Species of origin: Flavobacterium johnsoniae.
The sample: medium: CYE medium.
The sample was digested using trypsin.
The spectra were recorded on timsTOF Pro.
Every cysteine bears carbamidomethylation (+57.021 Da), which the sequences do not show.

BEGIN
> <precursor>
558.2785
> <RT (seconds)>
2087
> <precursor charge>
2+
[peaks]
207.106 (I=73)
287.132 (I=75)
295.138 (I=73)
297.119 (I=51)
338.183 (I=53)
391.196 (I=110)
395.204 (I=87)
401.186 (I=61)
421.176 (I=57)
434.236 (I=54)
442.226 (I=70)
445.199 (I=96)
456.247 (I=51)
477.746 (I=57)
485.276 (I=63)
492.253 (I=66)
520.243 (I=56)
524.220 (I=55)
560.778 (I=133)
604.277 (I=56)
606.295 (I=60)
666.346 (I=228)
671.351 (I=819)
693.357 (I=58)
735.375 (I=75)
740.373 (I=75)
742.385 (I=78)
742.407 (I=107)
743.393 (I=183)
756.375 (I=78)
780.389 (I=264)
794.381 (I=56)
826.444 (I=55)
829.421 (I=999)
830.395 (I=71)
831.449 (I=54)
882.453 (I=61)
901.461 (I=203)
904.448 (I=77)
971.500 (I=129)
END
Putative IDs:
- GSAASALYGYR, probability 0.99
Elemental formula: C49H74N14O16
Precursor error: +1.5 ppm
Bond coverage: 6 of 10
Observed mass: 1114.542 Da
Stretches of unproven order: G1-S2, L7-Y8, Y10-R11
Matched peaks: 338.183 y2 +YR; 395.204 y3 +G; 671.351 y5 +LY; 742.385 y6 +A; 829.421 y7 +S; 971.500 y9 +AA; 287.132 b4; 445.199 b6 +SA; 882.453 y8-H2O; 442.226 y8-NH3++; 477.746 y9-NH3++